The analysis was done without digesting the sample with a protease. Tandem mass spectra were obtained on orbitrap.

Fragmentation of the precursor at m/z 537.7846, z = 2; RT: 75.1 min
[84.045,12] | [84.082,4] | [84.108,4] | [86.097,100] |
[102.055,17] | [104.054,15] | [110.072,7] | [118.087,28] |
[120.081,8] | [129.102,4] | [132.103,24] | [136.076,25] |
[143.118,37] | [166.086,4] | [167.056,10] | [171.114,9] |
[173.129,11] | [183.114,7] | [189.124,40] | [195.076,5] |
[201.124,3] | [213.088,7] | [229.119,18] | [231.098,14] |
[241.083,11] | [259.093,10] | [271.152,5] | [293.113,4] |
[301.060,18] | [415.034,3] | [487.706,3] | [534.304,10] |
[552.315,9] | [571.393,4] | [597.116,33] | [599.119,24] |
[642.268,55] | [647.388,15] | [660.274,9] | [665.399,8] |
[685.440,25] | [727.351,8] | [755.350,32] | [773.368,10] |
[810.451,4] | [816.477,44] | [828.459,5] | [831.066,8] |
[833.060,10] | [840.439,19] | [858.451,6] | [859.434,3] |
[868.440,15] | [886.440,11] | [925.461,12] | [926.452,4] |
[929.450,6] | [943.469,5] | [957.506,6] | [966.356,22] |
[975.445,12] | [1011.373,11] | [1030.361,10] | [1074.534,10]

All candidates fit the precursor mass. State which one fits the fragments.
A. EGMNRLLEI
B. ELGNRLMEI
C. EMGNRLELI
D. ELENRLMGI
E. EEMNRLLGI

Option E, EEMNRLLGI. Tally of matched b and y ions: 2 for A, 2 for B, 2 for C, 4 for D and 10 for E.

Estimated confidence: 0.99
Assignments: {"84.045": "immonium E-H2O", "86.097": "immonium L/I", "102.055": "a1", "104.054": "immonium M", "132.103": "y1", "171.114": "y2-H2O", "189.124": "y2", "231.098": "a2", "241.083": "b2-H2O", "259.093": "b2", "271.152": "internal NR", "571.393": "y5", "642.268": "b5-H2O", "660.274": "b5", "685.440": "y6", "755.350": "b6-H2O", "773.368": "b6", "816.477": "y7", "858.451": "a7", "868.440": "b7-H2O", "886.440": "b7", "925.461": "b8-H2O", "926.452": "b8-NH3", "943.469": "b8"}